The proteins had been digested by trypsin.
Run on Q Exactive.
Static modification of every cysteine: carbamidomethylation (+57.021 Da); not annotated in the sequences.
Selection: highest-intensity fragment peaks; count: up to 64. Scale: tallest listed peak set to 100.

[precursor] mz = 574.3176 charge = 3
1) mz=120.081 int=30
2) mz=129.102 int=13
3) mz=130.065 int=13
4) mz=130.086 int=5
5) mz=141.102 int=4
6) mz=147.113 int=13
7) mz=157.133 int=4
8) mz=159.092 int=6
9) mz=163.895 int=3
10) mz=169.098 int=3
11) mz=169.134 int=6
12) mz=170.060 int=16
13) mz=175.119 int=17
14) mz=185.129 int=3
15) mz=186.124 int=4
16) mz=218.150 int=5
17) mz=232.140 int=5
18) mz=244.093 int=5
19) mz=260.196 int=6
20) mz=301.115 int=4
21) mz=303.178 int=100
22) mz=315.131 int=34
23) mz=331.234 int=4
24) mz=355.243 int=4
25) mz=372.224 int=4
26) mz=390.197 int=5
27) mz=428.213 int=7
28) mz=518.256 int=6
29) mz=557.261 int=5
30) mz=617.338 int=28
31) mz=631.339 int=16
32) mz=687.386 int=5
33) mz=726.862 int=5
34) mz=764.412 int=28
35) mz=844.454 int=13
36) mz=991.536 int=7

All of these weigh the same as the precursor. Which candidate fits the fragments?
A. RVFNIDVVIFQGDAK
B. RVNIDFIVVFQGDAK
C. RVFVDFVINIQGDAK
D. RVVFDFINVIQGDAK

Result: D, RVVFDFINVIQGDAK. Ion types: b and y; matched: 5 for A, 4 for B, 7 for C and 10 for D.

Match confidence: 99%
Fragment assignments:
  120.081 imm(F)
  129.102 y(1)-H2O
  130.086 y(1)-NH3
  147.113 y(1)
  218.150 y(2)
  244.093 GDA internal
  301.115 QGD internal
  355.243 b(3)
  390.197 y(4)
  518.256 y(5)
  617.338 b(5)
  631.339 y(6)
  764.412 b(6)
  844.454 y(8)
  991.536 b(8)